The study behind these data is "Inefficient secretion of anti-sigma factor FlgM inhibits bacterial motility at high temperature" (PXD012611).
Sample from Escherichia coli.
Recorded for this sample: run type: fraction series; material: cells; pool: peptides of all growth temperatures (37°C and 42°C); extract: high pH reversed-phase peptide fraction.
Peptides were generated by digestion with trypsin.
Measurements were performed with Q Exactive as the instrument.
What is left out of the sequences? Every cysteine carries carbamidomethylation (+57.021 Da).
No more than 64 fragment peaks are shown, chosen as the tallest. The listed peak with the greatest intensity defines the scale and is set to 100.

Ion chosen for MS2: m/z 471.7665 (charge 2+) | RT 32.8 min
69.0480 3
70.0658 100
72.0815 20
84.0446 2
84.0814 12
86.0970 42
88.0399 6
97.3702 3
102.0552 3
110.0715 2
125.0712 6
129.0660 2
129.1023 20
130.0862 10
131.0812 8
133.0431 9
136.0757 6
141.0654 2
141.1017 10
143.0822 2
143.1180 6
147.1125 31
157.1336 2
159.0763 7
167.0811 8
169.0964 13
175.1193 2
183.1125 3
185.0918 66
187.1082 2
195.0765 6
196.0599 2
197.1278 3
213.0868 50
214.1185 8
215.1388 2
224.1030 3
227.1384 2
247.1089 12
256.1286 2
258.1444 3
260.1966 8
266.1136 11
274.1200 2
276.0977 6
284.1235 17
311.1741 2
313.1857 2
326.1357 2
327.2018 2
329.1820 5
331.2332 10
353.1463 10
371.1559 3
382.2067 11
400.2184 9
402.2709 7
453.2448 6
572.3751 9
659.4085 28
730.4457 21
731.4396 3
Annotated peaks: 70.0658 -> immonium P, 72.0815 -> immonium V, 84.0814 -> immonium K-NH3, 86.0970 -> immonium L/I, 88.0399 -> a1, 129.1023 -> y1-H2O, 130.0862 -> y1-NH3, 131.0812 -> int AS-CO, 141.0654 -> int AS-H2O, 141.1017 -> int PA-CO, 143.0822 -> int AA, 147.1125 -> y1, 159.0763 -> int AS, 169.0964 -> int PA, 185.0918 -> a2, 187.1082 -> int SV, 195.0765 -> b2-H2O, 213.0868 -> b2, 214.1185 -> int AAA, 256.1286 -> a3, 258.1444 -> int ASV, 260.1966 -> y2, 266.1136 -> b3-H2O, 284.1235 -> b3, 313.1857 -> int VAAA, 327.2018 -> int AAAI, 329.1820 -> int ASVA, 331.2332 -> y3, 353.1463 -> b4-H2O, 371.1559 -> b4, 402.2709 -> y4, 572.3751 -> y6, 659.4085 -> y7, 730.4457 -> y8
Assignment: DPASVAAAIK, probability 99%
Chemical formula: C41H71N11O14
Monoisotopic mass: 941.5182 Da
Error: +0.3 ppm
Bonds covered: 7 of 9